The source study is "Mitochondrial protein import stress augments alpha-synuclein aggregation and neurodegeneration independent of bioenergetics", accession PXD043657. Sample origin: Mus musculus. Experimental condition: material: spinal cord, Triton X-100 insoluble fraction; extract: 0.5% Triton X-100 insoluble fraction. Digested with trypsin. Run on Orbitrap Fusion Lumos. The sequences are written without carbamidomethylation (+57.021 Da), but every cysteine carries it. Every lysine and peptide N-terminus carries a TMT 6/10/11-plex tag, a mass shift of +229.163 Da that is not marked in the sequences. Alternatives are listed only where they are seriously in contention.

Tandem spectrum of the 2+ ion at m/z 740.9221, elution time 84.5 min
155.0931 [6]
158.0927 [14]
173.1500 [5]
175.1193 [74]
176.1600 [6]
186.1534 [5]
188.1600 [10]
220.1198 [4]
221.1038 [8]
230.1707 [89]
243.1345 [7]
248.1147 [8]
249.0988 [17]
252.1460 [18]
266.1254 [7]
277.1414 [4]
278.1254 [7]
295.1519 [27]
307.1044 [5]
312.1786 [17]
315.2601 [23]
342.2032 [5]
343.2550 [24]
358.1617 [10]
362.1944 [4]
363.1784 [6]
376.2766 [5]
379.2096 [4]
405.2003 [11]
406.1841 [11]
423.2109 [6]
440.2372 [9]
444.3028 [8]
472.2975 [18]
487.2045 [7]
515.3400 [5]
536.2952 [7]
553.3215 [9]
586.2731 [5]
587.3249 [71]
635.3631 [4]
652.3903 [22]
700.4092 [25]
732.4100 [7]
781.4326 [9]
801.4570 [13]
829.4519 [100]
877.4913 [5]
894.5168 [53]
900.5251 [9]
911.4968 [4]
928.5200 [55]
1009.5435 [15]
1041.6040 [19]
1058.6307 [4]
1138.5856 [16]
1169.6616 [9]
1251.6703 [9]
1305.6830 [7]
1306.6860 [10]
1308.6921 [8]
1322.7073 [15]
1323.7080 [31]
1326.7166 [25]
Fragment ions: y1+ 175.1193, y2+ 312.1786, y3+ 440.2372, y4+ 553.3215, y5+ 652.3903, y6+ 781.4326, y7+ 894.5168, y8+ 1009.5435, y9+ 1138.5856, b1+ 343.2550, b2+ 472.2975, b3+ 587.3249, b4+ 700.4092, b5+ 829.4519, b6+ 928.5200, b7+ 1041.6040, b8+ 1169.6616, y1-NH3+ 158.0927, y2-NH3+ 295.1519, y3-NH3+ 423.2109, y4-NH3+ 536.2952, y5-NH3+ 635.3631, y7-NH3+ 877.4913, a1+ 315.2601, a2+ 444.3028, a5+ 801.4570, a6+ 900.5251, parent-NH3++ 732.4100, int LE 243.1345, int QH 266.1254, int LEV 342.2032, int EDL 358.1617, int IQH 379.2096, int EDLE 487.2045, whole tag 230.1707
Candidates, best first:
1. LEDLEVIQHR	confident
Calculated mass: 1479.8248 Da
Error: +3.2 ppm
Intensity explained: 75%
Cleavages seen: 9 of 9
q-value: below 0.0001
Organism: Mus musculus
Order taken from the database: none